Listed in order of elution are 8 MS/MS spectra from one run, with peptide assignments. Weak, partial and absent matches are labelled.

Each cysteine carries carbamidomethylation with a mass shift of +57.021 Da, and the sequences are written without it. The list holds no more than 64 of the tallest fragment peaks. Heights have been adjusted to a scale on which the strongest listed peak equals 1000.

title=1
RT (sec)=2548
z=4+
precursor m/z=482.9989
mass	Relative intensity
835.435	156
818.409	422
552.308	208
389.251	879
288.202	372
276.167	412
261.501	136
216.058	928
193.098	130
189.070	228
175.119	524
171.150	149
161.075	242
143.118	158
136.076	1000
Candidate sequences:
- KGMTDTALKTADSGYLTR (prob. 0.90)
Fragment matches: {"y1": 175.119, "y2": 276.167, "y3": 389.251, "b8": 818.409, "int. GM-CO": 161.075, "int. GM": 189.070, "Imm-Y": 136.076}

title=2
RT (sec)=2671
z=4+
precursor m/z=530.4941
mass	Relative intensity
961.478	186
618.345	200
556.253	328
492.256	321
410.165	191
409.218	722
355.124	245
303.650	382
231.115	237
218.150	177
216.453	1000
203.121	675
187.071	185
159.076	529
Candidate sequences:
- EGEGMVFKDRDEAVM[Oxidation]AYR (prob. 0.60)
- none of these (prob. 0.40)
Fragment matches: {"y3": 409.218, "y4": 556.253, "b2": 187.071, "y4-CH4SO": 492.256, "b4-H2O": 355.124, "a2": 159.076}

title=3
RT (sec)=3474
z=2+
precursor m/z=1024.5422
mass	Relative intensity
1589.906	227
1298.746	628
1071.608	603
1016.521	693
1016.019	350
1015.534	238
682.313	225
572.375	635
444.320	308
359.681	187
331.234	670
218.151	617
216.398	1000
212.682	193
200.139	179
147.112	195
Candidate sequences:
- QADGSYKNLSGNQIGAIIAK (prob. 0.90)
Fragment matches: {"y1": 147.112, "y2": 218.151, "y3": 331.234, "y4": 444.320, "y6": 572.375, "y11": 1071.608, "y13": 1298.746, "y15": 1589.906, "b13++": 682.313, "y2-H2O": 200.139, "precursor-H2O++": 1015.534, "precursor-NH3++": 1016.019, "precursor-NH3++ isotope": 1016.521}

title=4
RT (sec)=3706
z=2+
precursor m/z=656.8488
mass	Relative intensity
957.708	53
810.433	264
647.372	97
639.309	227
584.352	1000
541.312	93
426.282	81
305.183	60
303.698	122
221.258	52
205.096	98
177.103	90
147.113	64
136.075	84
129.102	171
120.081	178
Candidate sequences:
- GFANIYVSGVGTK (prob. 0.90)
Fragment matches: {"y1": 147.113, "y3": 305.183, "y7": 647.372, "y8": 810.433, "b2": 205.096, "y1-H2O": 129.102, "a2": 177.103, "Imm-F": 120.081, "Imm-Y": 136.075}

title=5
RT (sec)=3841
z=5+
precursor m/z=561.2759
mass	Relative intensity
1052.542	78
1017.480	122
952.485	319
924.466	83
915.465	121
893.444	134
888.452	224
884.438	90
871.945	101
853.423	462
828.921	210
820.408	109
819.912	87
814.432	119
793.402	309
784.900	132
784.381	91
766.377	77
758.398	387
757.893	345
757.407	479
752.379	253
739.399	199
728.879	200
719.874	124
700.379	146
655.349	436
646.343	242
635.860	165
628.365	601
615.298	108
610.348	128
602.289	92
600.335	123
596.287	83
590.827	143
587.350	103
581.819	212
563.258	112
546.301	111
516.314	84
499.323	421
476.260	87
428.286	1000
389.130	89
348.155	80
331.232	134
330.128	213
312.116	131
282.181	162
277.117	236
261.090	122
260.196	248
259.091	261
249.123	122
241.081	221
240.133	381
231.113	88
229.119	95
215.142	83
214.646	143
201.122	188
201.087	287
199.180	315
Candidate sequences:
- EKKPAAHVFTAEFEAEEMEEAPAIK (prob. 0.90)
Fragment matches: {"y2": 260.196, "y3": 331.232, "y4": 428.286, "y4++": 214.646, "y5": 499.323, "y6": 628.365, "y7": 757.407, "y8": 888.452, "b11++": 590.827, "b12++": 655.349, "b13++": 728.879, "b14++": 793.402, "b15++": 828.921, "b16++": 893.444, "y7-H2O": 739.399, "b2-H2O": 240.133, "b10-H2O++": 546.301, "b11-H2O++": 581.819, "b12-H2O++": 646.343, "b13-H2O++": 719.874, "b15-H2O++": 819.912, "b15-NH3++": 820.408, "b16-H2O++": 884.438, "int. AE": 201.087, "int. FT-H2O": 231.113, "int. EE-H2O": 241.081, "int. FT": 249.123, "int. EE": 259.091, "int. EM": 261.090, "int. EF": 277.117, "int. PAI": 282.181, "int. EAE-H2O": 312.116, "int. EAE": 330.128, "int. AEF": 348.155, "int. PAAHV": 476.260}

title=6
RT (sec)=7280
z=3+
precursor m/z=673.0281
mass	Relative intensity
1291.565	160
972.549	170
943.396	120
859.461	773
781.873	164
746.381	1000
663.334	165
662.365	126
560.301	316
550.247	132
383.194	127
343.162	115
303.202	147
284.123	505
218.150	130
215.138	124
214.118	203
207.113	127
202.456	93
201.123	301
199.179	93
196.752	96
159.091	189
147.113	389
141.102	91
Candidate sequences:
- YADSLLPADVLIWEQGVK (prob. 0.90)
Fragment matches: {"y1": 147.113, "y3": 303.202, "y5": 560.301, "y6": 746.381, "y7": 859.461, "y8": 972.549, "b5": 550.247, "b6": 663.334, "a2": 207.113, "int. SL": 201.123, "int. PAD": 284.123, "int. PADV": 383.194, "Imm-W": 159.091}

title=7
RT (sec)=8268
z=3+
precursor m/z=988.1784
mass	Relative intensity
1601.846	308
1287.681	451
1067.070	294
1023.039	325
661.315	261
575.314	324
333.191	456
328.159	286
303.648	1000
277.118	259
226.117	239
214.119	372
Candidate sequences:
- AAVNAYLESPQAFEAIKQDLIDELWK (prob. 0.60)
- none of these (prob. 0.40)
Fragment matches: {"y2": 333.191, "y4": 575.314, "y10": 1287.681}

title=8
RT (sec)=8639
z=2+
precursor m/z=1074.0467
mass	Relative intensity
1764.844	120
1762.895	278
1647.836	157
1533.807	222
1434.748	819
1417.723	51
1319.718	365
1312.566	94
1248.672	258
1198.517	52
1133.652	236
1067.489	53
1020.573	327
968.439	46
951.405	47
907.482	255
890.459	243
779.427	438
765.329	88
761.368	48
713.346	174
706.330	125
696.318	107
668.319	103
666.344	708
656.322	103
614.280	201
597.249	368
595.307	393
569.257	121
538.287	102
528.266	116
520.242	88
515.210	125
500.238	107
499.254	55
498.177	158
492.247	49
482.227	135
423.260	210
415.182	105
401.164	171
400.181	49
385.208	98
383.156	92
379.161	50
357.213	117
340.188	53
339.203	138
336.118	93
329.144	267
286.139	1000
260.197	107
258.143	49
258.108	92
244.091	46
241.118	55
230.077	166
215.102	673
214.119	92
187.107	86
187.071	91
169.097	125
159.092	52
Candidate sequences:
- VDAVDNVDADLLQIAGDYLK (prob. 0.99)
Fragment matches: {"y2": 260.197, "y3": 423.260, "y4": 538.287, "y5": 595.307, "y6": 666.344, "y7": 779.427, "y8": 907.482, "y9": 1020.573, "y10": 1133.652, "y11": 1248.672, "y12": 1319.718, "y13": 1434.748, "y14": 1533.807, "y15": 1647.836, "y16": 1762.895, "b2": 215.102, "b3": 286.139, "b4": 385.208, "b5": 500.238, "b6": 614.280, "b7": 713.346, "y8-NH3": 890.459, "y13-NH3": 1417.723, "b5-H2O": 482.227, "b6-NH3": 597.249, "b7-NH3": 696.318, "a2": 187.107, "a3": 258.143, "a4": 357.213, "int. DA": 187.071, "int. NV": 214.119, "int. DN": 230.077, "int. AGD": 244.091, "int. VDN": 329.144, "int. GDY": 336.118, "int. AVDN": 400.181, "int. DAVD": 401.164, "int. DADL": 415.182}

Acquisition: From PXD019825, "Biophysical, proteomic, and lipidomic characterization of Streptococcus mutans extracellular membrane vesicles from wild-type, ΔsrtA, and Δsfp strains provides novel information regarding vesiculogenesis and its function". The sample was sourced from Streptococcus mutans serotype C. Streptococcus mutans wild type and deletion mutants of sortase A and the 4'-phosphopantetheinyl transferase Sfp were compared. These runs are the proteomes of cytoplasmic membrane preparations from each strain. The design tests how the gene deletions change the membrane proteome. Enzymatic digestion was performed using trypsin. Acquisition instrument: Q Exactive HF.